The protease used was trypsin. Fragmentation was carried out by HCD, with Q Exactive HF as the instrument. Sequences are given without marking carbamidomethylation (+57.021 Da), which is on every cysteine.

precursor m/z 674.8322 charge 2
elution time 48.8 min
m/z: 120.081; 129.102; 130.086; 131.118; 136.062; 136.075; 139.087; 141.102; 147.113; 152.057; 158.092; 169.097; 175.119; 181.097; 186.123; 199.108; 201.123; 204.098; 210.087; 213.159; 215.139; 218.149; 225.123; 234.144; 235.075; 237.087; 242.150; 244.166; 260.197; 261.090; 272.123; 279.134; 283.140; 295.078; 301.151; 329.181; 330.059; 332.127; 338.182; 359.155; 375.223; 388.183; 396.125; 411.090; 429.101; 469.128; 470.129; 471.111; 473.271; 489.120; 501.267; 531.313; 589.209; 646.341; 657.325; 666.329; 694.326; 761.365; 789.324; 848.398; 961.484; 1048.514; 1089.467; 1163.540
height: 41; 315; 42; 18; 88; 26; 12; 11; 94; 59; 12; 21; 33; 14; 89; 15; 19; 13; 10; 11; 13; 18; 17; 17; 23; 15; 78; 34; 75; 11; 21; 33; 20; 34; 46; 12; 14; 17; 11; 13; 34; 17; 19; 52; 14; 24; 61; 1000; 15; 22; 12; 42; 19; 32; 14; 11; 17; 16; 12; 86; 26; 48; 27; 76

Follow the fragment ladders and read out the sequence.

The 2+ precursor at m/z 674.8322 corresponds to a neutral mass of 1347.650 Da.

Series: y; read from: C-terminus; start: water plus a proton (19.018):
y1 147.113: +128.095 = K
y2 260.197: +113.084 = L/I
y3 375.223: +115.026 = D
y? 531.313: +156.090 = a gap, perhaps R, or G + V
y? 646.341: +115.028 = D
y? 761.365: +115.024 = D
y? 848.398: +87.033 = S
y? 961.484: +113.086 = L/I
y? 1048.514: +87.030 = S
y? 1163.540: +115.026 = D
What is left from the last y ion to MH+: 185.12 = a gap, perhaps G + K

b ladder, starting at 1.007 for a proton, read from the N-terminus:
b2 186.123: +185.116 = a gap, perhaps G + K
b3 301.151: +115.028 = D
b4 388.183: +87.032 = S
b5 501.267: +113.084 = L/I
b? 1089.467: +588.200 = a gap, left open
Mass difference, last b ion to MH+ minus H2O: 241.18 = a gap, perhaps K + L/I

Partial sequence: {185.116}DSLSDD{156.090}DLK. Leu and Ile weigh the same, so both are written L.

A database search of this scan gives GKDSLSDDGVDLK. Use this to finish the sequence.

The gap of 185.116 is GK, calculated 185.116.
The gap of 156.090 is GV, calculated 156.090.
Calculated mass 1347.652 Da; observed 1347.650 Da.

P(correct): 0.99
Peaks accounted for: 129.102 is y1-H2O | 130.086 is y1-NH3 | 147.113 is y1 | 169.097 is b2-NH3 | 186.123 is b2 | 260.197 is y2 | 272.123 is DGV internal | 283.140 is b3-H2O | 301.151 is b3 | 375.223 is y3 | 388.183 is b4 | 473.271 is a5 | 501.267 is b5 | 531.313 is y5 | 646.341 is y6 | 761.365 is y7 | 848.398 is y8 | 961.484 is y9 | 1048.514 is y10 | 1089.467 is b11 | 1163.540 is y11